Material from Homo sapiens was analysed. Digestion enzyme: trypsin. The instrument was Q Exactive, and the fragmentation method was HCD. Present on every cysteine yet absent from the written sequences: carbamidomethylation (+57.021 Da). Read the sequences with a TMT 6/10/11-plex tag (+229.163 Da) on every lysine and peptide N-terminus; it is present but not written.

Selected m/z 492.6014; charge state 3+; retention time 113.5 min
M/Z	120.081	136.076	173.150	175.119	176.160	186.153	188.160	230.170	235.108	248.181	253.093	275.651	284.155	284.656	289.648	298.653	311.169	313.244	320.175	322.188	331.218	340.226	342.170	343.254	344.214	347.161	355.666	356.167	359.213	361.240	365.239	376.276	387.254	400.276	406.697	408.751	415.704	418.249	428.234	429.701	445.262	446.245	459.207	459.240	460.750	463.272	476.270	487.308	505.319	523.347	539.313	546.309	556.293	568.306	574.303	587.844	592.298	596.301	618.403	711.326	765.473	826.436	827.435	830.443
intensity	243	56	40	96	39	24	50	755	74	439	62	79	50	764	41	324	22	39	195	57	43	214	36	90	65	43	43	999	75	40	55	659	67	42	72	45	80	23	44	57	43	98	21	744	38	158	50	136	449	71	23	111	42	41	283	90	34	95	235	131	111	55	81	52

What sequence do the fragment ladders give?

Precursor: m/z 492.6014; charge: 3+; neutral mass: 1474.782 Da.

Here is the y series, read from the C-terminus and starting from water plus a proton (19.018):
y1 376.276: +357.258 = K(+229.16)
y2 505.319: +129.043 = E
y3 618.403: +113.084 = L/I
y4 765.473: +147.070 = F
Gap from the last y ion to MH+: 710.32 = a gap that this step does not resolve

The b ions, taken from the N-terminus, build up from a proton (1.007):
b1 344.214: +343.207 = N with the terminal +229.16
b2 459.240: +115.026 = D
b3 596.301: +137.061 = H
b4 711.326: +115.025 = D

The matched peptide reads NDHDFLEK and has a calculated mass of 1474.782 Da. The steps do not tell L from I, so the letters chosen there are not shown by the ladders.

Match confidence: secure
Peaks accounted for: 356.167: b4 2+, 230.170: cleaved tag, 459.240: b2, 376.276: y1, 505.319: y2, 298.653: b3 2+, 120.081: imm F, 618.403: y3, 487.308: y2-H2O, 711.326: b4, 765.473: y4, 596.301: b3, 344.214: b1, 253.093: internal DH, 429.701: b5 2+, 347.161: b4-H2O 2+, 289.648: b3-H2O 2+, 568.306: a3